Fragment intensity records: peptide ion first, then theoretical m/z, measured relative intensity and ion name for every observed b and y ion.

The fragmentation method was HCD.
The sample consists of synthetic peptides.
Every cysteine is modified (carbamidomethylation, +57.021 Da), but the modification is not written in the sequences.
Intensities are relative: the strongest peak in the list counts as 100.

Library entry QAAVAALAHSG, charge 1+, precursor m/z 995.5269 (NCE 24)
300.130	36	y3
371.167	51	y4
484.251	35	y5
512.283	24	b6
555.289	37	y6
625.367	47	b7
626.326	29	y7
696.404	61	b8
796.431	31	y9
833.463	84	b9
920.495	100	b10

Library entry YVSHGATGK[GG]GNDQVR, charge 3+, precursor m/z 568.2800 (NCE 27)
175.119	11	y1
263.139	19	b2
274.187	5	y2
308.148	2	b6 2+
350.171	3	b3
402.246	12	y3
465.741	14	y7 2+
487.230	5	b4
494.252	12	y8 2+
508.251	33	b9 2+
517.273	19	y4
536.762	9	b10 2+
544.251	4	b5
544.776	9	y9 2+
580.294	3	y10 2+
593.784	3	b11 2+
608.805	11	y11 2+
615.289	12	b6
631.316	21	y5
651.297	5	b12 2+
677.335	15	y12 2+
688.337	95	y6
715.326	2	b13 2+
716.336	11	b7
720.851	100	y13 2+
770.385	14	y14 2+
773.358	10	b8
987.497	4	y8
1015.496	3	b9
1088.544	2	y9
1216.603	5	y11

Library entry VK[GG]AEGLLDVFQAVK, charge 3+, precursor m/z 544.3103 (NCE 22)
147.113	10	y1
246.181	3	y2
296.676	2	y5 2+
317.218	4	y3
342.214	3	b2
346.211	6	y6 2+
356.703	9	b6 2+
403.724	6	y7 2+
413.251	11	b3
445.277	9	y4
460.266	21	y8 2+
470.759	24	b8 2+
520.293	8	b9 2+
542.293	3	b4
592.345	62	y5
593.827	1	b10 2+
599.315	14	b5
645.359	1	y12 2+
657.856	3	b11 2+
691.414	27	y6
693.375	8	b12 2+
712.399	100	b6
742.909	2	b13 2+
806.441	84	y7
825.483	13	b7
919.525	13	y8
940.510	29	b8
1039.578	5	b9

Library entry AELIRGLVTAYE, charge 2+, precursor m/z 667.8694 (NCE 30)
148.060	28	y1
201.087	13	b2
311.124	84	y2
314.171	6	b3
377.235	2	b7 2+
382.161	5	y3
426.769	3	b8 2+
477.293	8	b9 2+
483.209	5	y4
512.811	5	b10 2+
583.356	7	b5
640.378	2	b6
753.462	13	b7
852.530	35	b8
908.484	6	y8
953.578	25	b9
1021.568	4	y9
1024.615	100	b10
1134.652	4	y10
1187.678	15	b11